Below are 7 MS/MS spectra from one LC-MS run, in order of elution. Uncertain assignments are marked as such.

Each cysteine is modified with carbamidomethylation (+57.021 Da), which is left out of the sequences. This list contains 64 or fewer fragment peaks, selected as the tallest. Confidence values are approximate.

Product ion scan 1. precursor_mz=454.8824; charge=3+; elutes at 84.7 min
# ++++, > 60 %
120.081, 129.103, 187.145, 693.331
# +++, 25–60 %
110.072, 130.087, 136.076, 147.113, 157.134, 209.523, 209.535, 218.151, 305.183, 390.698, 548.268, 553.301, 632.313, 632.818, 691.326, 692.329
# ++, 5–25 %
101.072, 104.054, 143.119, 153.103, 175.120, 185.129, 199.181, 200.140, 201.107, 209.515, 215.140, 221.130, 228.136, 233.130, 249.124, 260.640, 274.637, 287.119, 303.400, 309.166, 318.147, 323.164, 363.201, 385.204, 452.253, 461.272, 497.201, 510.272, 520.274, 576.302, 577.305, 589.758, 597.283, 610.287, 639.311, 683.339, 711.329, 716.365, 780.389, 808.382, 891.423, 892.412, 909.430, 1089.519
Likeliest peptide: no confident match

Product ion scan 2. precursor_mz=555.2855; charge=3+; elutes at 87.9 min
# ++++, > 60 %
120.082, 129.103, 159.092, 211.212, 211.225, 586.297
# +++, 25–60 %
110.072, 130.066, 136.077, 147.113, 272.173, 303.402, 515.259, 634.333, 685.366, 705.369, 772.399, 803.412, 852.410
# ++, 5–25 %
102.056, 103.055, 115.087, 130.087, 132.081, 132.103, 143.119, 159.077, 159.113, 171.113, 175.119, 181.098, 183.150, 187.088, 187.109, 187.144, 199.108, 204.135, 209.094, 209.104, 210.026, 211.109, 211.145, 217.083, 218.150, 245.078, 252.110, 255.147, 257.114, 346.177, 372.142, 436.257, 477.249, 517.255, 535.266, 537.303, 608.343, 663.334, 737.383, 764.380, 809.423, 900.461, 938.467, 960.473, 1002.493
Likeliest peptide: NHPSVVAWSVANEPR as its M+1 isotope
Estimated probability: 0.99
Also possible: none
Ion assignments:
159.092  imm W
586.297  y5+
272.173  y2+
772.399  y7+
110.072  imm H
705.369  b7+
685.366  y6+
515.259  y4+
634.333  b6+
960.473  b9-H2O+
252.110  b2+
175.119  y1+
535.266  b5+
517.255  b5-H2O+
255.147  y2-NH3+
102.056  imm E

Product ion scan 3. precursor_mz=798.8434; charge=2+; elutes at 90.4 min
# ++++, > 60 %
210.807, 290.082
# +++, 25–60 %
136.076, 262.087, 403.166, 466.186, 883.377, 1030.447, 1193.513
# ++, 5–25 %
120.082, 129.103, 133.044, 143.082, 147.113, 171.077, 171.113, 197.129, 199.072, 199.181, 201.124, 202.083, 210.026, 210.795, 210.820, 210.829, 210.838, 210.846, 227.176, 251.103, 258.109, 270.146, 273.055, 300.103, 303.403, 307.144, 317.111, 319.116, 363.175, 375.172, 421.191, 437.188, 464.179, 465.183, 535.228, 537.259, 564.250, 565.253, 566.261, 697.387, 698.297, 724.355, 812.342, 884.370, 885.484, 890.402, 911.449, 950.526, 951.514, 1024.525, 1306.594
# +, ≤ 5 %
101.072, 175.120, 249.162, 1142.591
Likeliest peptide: CEIYFANYNNCK as its M+1 isotope
Estimated probability: 0.99
Also possible: none
Ion assignments:
290.082  b2+
403.166  b3+
262.087  a2+
1030.447  y8+
883.377  y7+
136.076  imm Y
1193.513  y9+
375.172  a3+
535.228  y4+
812.342  y6+
129.103  y1-H2O+
120.082  imm F
133.044  a1+
698.297  y5+
307.144  y2+
147.113  y1+
1306.594  y10+
421.191  y3+

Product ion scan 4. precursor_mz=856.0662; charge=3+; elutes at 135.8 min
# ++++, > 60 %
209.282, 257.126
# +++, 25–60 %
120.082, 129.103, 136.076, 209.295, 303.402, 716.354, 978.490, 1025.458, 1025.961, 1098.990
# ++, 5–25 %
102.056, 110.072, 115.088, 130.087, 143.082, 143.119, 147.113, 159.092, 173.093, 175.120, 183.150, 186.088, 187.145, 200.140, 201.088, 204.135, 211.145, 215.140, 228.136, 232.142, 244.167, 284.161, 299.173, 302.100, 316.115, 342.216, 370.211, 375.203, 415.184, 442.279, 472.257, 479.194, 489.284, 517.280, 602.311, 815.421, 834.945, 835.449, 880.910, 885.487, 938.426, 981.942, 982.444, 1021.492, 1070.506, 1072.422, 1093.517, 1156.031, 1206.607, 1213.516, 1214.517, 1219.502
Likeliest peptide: AANLFSSDANAEFLDYVNCPIGR and a sodium ion in place of a proton (+21.982 Da), position not fixed by the fragments
Estimated probability: 0.90
Also possible: none
Ion assignments:
257.126  b3+
1025.961  y18++ M+1
136.076  imm Y
1098.990  y19++
120.082  imm F
1025.458  y18++
716.354  y6+
978.490  y8+
1093.517  y9+
442.279  y4+
342.216  a4+
815.421  y7+
143.082  b2+
200.140  int(NL-CO)
370.211  b4+
982.444  y17++ M+1
602.311  y5+
880.910  y15++
232.142  y2+
115.088  a2+
489.284  a5+
1214.517  b12+ M+1
186.088  int(AN)
228.136  int(NL)
175.120  y1+
938.426  y16++
183.150  int(PI-CO)
1213.516  b12+
981.942  y17++
1206.607  y10+
375.203  int(NLF)
517.280  b5+
299.173  int(ANL)
211.145  int(PI)

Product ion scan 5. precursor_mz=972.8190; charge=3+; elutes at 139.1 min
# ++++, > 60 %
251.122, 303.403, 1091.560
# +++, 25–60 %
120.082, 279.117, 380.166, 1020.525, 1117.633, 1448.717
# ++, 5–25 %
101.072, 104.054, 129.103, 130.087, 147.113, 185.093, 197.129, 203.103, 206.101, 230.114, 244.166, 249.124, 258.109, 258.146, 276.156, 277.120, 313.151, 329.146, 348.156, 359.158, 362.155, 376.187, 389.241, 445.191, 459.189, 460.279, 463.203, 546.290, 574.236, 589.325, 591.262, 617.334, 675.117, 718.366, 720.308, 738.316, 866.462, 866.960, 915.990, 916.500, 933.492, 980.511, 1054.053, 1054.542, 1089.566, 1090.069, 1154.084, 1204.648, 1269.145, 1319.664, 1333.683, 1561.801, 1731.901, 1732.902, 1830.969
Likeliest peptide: MFTTQEAFEVGLIDEIASSKEEALEK as its M+1 isotope
Estimated probability: 0.99
Also possible: none
Ion assignments:
251.122  a2+
1091.560  y10+
279.117  b2+
1448.717  y13+
120.082  imm F
1020.525  y9+
380.166  b3+
185.093  int(TT-H2O)
1732.902  y16+ M+1
1090.069  y20++ M+1
1561.801  y14+
463.203  b4-H2O+
866.960  y16++ M+1
1731.901  y16+
276.156  y2+
1204.648  y11+
104.054  imm M
348.156  int(EAF)
230.114  int(TQ)
916.500  y17++ M+1
1054.053  y19++
249.124  int(FT)
866.462  y16++
129.103  y1-H2O+
277.120  int(FE)
1333.683  y12+
147.113  y1+
915.990  y17++
362.155  b3-H2O+
258.146  y2-H2O+
980.511  y18++
589.325  y5+
1089.566  y20++
460.279  y4+
130.087  y1-NH3+
933.492  y8+
546.290  y10++
1154.084  y21++
329.146  int(QEA)
376.187  int(FEV)
203.103  int(TT)
101.072  imm Q
258.109  int(QE)
718.366  y6+
738.316  b6+
389.241  y3+
720.308  b6-H2O+
1830.969  y17+
591.262  b5-H2O+
359.158  int(TQE)

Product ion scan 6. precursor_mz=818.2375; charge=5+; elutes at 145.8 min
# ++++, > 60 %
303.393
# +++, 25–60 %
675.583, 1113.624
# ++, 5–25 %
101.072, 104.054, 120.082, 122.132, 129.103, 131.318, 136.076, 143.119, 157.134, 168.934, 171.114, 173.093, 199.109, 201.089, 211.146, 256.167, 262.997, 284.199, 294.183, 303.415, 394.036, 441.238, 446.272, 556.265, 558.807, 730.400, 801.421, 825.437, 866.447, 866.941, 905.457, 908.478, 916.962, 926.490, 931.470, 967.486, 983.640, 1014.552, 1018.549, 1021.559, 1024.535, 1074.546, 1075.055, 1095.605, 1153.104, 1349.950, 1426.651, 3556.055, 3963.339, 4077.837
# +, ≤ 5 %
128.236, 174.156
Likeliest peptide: EAVTDKVLTGVPTLEDLGVTLTTMEQQVPWELRPYR as its M+2 isotope
Estimated probability: 0.55
Also possible: none
Ion assignments:
1113.624  b11+
967.486  y15++
1075.055  y17++ M+1
556.265  int(PTLED)
1095.605  b11-H2O+
1024.535  y26+++
1074.546  y17++
136.076  imm Y
201.089  b2+
1014.552  b10+
916.962  y14++
173.093  a2+
558.807  y8++
866.447  y13++
441.238  int(PTLE)
104.054  imm M
101.072  imm Q

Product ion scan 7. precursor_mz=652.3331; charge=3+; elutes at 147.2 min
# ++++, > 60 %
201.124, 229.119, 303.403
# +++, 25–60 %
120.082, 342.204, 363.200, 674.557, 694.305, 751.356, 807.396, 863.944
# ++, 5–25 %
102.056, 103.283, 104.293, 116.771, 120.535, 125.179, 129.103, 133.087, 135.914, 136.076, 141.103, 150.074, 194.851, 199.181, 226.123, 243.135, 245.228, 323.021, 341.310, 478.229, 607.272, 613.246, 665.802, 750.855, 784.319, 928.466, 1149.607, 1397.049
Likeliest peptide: VELLGILEQMLSEDTSR with a sodium ion in place of a proton (+21.982 Da) (unlocalised)
Estimated probability: 0.90
Also possible: none
Ion assignments:
229.119  b2+
201.124  a2+
863.944  y15++
694.305  y6+
363.200  y3+
807.396  y7+
342.204  b3+
751.356  y13++ M+1
750.855  y13++
928.466  y16++
607.272  y5+
243.135  int(EL)
665.802  y11++
102.056  imm E
478.229  y4+

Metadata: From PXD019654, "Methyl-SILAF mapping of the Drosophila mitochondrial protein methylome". The material is from Drosophila melanogaster. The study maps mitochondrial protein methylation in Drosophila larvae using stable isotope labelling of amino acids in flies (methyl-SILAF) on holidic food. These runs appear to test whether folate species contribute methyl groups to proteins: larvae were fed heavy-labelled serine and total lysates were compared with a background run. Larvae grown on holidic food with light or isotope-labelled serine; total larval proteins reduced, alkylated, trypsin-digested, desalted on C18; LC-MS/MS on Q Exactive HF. The digestion used trypsin. MS/MS fragmentation: HCD.